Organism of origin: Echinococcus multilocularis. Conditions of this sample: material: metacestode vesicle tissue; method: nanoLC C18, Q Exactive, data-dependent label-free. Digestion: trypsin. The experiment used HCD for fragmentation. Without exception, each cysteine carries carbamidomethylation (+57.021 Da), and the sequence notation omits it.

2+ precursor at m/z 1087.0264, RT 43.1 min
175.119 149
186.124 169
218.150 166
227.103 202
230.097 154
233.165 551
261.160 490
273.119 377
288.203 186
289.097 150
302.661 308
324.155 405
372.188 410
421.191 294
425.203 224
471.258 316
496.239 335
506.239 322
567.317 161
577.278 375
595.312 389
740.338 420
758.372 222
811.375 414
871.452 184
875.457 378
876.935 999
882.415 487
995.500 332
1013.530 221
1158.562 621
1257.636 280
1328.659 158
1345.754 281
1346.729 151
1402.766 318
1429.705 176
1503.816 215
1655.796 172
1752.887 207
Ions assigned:
y2 +AK 218.150
y4 +CQ 506.239
y5 +A 577.278
y6 +Y 740.338
y7 +A 811.375
y8 +A 882.415
y9 +L 995.500
y10 +Y 1158.562
y11 +V 1257.636
y12 +A 1328.659
y13 +T 1429.705
y15 +PE 1655.796
y16++ +P 876.935
b2 +IF 261.160
b3 +C 421.191
a2 233.165
int PE 227.103
int CQ 289.097
int PPE 324.155
int PPET 425.203
int PPETA 496.239
int PPETAV 595.312
Candidate peptides: {"IFCPPETAVYLAAYACQAK": 0.99}
Modified residues: only the fixed ones
Monoisotopic mass: 2172.0384 Da
Precursor mass error: -0.1 ppm
Share of listed intensity explained: 64%
Bond coverage: 14 of 18
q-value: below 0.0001
From protein: Ezrin (EmuJ_000517000, A0A068Y6H9)
Location: 45-63
Order not fixed by the main ion series: I1-F2, P5-E6, C16-Q17, A18-K19